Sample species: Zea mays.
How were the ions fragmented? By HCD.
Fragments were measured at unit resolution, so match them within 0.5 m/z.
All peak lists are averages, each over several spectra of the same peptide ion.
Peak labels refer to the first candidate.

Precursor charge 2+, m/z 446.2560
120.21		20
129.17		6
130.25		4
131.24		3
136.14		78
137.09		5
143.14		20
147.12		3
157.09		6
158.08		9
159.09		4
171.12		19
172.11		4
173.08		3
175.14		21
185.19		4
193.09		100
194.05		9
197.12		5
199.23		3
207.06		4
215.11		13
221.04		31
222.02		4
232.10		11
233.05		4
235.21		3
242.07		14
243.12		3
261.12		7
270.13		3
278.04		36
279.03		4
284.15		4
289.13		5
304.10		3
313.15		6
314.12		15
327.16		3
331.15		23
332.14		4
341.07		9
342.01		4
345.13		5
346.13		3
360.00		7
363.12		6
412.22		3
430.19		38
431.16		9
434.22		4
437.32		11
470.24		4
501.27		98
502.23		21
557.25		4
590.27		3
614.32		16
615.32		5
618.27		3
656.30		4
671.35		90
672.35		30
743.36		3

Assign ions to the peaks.
y1 +R 175.14, y2 +G 232.10, y3 +V 331.15, y4 +V 430.19, y5 +A 501.27, y6 +L 614.32, y7 +G 671.35, b2 +GY 221.04, b3 +G 278.04, y1-H2O 157.09, y1-NH3 158.08, y2-NH3 215.11, y3-H2O 313.15, y3-NH3 314.12, y4-H2O 412.22, a2 193.09, a4 363.12, a5 434.22, p-H2O^2 437.32, imm(Y) 136.14, y4 13C 431.16, y5 13C 502.23, y6 13C 615.32, y7 13C 672.35

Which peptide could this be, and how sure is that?
GYGLAVVGR (confidence 0.99)

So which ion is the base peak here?
At m/z 193.09 the ion is a2, which denotes the first 2 residues (GY), charge 1+, minus CO.

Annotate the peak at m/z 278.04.
m/z 278.04 is b3: the first 3 residues (GYG), charge 1+.